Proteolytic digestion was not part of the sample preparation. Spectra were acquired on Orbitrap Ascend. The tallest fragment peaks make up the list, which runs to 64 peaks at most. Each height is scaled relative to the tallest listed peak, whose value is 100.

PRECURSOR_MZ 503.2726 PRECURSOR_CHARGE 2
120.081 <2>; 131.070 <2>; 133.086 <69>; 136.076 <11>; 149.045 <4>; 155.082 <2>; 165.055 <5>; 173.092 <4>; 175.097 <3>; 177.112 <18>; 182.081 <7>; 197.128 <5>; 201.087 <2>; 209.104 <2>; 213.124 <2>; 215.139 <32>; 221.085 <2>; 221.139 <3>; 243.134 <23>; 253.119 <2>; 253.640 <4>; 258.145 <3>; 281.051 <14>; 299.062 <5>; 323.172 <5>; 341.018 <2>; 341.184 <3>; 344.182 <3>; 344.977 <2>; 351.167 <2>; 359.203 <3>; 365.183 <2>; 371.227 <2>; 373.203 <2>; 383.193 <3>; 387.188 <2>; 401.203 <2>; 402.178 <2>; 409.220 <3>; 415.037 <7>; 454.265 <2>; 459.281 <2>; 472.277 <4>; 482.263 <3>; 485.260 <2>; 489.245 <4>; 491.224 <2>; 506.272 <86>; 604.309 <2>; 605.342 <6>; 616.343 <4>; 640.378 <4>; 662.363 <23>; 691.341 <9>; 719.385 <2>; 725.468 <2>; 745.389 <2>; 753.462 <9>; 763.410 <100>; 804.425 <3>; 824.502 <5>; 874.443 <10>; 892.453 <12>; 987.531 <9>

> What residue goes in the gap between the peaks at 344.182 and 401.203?
The distance between the peaks is 57.021, which fits the residue mass of glycine (G), 57.021.

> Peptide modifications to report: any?
No.

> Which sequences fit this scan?
LETGVPSRF, probability 0.99

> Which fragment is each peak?
409.220 y3 | 506.272 y4 | 253.640 y4(2+) | 605.342 y5 | 662.363 y6 | 763.410 y7 | 892.453 y8 | 243.134 b2 | 344.182 b3 | 401.203 b4 | 489.245 y4-17 | 323.172 y6-17(2+) | 373.203 y7-18(2+) | 874.443 y8-18 | 383.193 b4-18 | 482.263 b5-18 | 215.139 a2 | 197.128 int VP | 258.145 int TGV | 341.184 int GVPS | 387.188 int ETGV | 120.081 immonium F
Likely interfering peptide: EALSLAHTY, 2+, precursor 502.76. Ions: 182.081 y1 | 201.087 b2 | 491.224 y4 | 604.309 y5 | 691.341 y6 | 804.425 y7